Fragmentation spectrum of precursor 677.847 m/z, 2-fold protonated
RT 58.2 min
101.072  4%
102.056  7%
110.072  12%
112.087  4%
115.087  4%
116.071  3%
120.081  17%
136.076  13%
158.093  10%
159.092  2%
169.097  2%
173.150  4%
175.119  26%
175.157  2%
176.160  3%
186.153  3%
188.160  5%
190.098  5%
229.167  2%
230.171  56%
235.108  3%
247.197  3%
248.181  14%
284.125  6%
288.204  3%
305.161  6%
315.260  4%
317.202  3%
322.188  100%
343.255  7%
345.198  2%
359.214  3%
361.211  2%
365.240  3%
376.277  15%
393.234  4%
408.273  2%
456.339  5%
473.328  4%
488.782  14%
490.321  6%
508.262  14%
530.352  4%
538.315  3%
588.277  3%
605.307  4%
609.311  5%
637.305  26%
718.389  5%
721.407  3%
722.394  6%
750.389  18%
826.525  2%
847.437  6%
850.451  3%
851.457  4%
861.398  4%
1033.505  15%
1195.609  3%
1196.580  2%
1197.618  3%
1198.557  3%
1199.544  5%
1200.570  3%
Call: (tmt)-YDEIPADFR
P(correct): 99%
Competing matches: none
Chemical formula: C59[13C]4H92N13[15N]O19
Share of listed intensity explained: 66%
Bond coverage: 7 of 8
Measured neutral mass: 1353.679 Da
Order taken from the database: A6-D7
Fragment annotation: 322.188 y2+, 230.171 whole tag, 175.119 y1+, 637.305 b3+, 750.389 b4+, 120.081 F immonium, 1033.505 b7+, 508.262 b2+, 136.076 Y immonium, 158.093 y1-NH3+, 102.056 E immonium, 305.161 y2-NH3+, 847.437 b5+, 284.125 int. PAD, 722.394 a4+, 609.311 a3+, 718.389 y6+, 605.307 y5+, 112.087 R-NH3 immonium, 393.234 b1+, 365.240 a1+, 588.277 y5-NH3+, 169.097 int. PA

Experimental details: Sample source (organism): Oreochromis niloticus niloticus. Proteins were proteolysed with trypsin. MS2 spectra: HCD, acquired on Q Exactive.